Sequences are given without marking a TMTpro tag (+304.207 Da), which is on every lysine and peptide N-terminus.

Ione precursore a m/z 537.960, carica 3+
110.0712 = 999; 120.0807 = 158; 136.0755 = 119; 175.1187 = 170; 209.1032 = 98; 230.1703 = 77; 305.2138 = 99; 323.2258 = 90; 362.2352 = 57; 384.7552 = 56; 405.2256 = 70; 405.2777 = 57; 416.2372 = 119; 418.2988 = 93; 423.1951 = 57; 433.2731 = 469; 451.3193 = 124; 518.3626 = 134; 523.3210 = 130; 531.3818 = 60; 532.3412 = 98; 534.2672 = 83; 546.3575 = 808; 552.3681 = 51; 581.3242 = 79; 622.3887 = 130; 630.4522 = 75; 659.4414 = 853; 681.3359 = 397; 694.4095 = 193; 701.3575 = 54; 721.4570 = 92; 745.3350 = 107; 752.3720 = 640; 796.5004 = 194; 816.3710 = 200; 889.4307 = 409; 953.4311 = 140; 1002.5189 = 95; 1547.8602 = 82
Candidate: GAILHAFEM(ox)FR - near certain, 99%
Modifications: oxidation on M9 | Monoisotopic mass: 1610.8564 Da | Bond coverage: 7 of 10 | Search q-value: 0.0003 | Source protein: Meprin A subunit alpha (Mep1a, P28825) | Location: 92-102 | Order not fixed by the main ion series: F7-F10
Peak identities:
110.0712 = 999 imm. H; 120.0807 = 158 imm. F; 136.0755 = 119 unassigned; 175.1187 = 170 y1+; 209.1032 = 98 internal-HA; 230.1703 = 77 unassigned; 305.2138 = 99 intact tag; 323.2258 = 90 unassigned; 362.2352 = 57 b1+; 384.7552 = 56 unassigned; 405.2256 = 70 y3-CH4SO+; 405.2777 = 57 a2+; 416.2372 = 119 unassigned; 418.2988 = 93 unassigned; 423.1951 = 57 unassigned; 433.2731 = 469 b2+; 451.3193 = 124 unassigned; 518.3626 = 134 a3+; 523.3210 = 130 unassigned; 531.3818 = 60 unassigned; 532.3412 = 98 unassigned; 534.2672 = 83 y4-CH4SO+; 546.3575 = 808 b3+; 552.3681 = 51 unassigned; 581.3242 = 79 unassigned; 622.3887 = 130 unassigned; 630.4522 = 75 unassigned; 659.4414 = 853 b4+; 681.3359 = 397 y5-CH4SO+; 694.4095 = 193 unassigned; 701.3575 = 54 unassigned; 721.4570 = 92 unassigned; 745.3350 = 107 y5+; 752.3720 = 640 y6-CH4SO+; 796.5004 = 194 b5+; 816.3710 = 200 y6+; 889.4307 = 409 y7-CH4SO+; 953.4311 = 140 y7+; 1002.5189 = 95 y8-CH4SO+; 1547.8602 = 82 unassigned

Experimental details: The specimen is from Mus musculus. Conditions of this sample: strain: C57BL/6J; genotype: wild type; mixed in run: ages 6, 15, 24 and 30 months. Proteins were proteolysed with trypsin. Note that the instrument was Orbitrap Fusion Lumos.